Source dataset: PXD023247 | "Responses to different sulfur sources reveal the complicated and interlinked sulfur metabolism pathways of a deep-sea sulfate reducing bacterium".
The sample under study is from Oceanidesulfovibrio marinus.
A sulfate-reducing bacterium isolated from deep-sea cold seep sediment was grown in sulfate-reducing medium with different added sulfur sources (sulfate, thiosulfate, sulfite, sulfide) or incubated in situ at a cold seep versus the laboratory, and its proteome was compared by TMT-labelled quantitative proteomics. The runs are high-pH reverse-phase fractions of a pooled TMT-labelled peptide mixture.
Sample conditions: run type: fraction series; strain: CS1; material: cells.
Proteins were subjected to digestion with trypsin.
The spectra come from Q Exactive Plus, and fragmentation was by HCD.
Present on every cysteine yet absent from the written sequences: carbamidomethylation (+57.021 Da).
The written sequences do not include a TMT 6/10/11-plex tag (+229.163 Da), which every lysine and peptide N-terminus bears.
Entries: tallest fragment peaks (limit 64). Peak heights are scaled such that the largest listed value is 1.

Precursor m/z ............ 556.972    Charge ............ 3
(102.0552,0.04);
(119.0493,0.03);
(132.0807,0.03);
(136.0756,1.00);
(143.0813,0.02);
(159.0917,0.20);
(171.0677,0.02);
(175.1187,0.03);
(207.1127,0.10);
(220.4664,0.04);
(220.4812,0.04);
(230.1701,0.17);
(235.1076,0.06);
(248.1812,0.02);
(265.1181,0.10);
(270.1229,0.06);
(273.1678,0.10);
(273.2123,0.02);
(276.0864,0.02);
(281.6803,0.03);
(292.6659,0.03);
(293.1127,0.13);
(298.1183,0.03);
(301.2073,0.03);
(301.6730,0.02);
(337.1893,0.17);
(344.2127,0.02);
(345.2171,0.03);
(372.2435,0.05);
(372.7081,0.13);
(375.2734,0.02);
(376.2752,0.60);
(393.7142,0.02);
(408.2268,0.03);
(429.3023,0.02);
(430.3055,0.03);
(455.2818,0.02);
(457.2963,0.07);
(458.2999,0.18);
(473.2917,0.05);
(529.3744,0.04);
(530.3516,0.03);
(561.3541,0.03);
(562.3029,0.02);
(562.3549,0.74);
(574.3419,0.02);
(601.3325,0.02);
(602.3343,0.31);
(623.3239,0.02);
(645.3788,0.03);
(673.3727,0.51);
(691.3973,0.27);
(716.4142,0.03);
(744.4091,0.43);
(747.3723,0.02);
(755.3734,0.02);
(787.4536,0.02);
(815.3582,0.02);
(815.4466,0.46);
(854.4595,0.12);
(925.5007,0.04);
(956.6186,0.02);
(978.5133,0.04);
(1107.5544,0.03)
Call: AATEAAAYEWK
Certainty: high
Mods: only the fixed ones
Theoretical neutral mass: 1667.8925 Da
Share of listed intensity explained: 81%
Neutral mass: 1667.894 Da
Peak annotations:
102.0552 imm E
136.0756 imm Y
143.0813 internal AA
159.0917 imm W
207.1127 internal AY-CO
230.1701 tag ion
235.1076 internal AY
265.1181 internal YE-CO
273.1678 y2-NH3++
273.2123 a1+
281.6803 y2++
293.1127 internal YE
301.2073 b1+
372.2435 b2+
376.2752 y1+
455.2818 b3-H2O+
473.2917 b3+
562.3549 y2+
574.3419 a4+
602.3343 b4+
645.3788 a5+
673.3727 b5+
691.3973 y3+
716.4142 a6+
744.4091 b6+
787.4536 a7+
815.4466 b7+
854.4595 y4+
925.5007 y5+
978.5133 b8+
1107.5544 b9+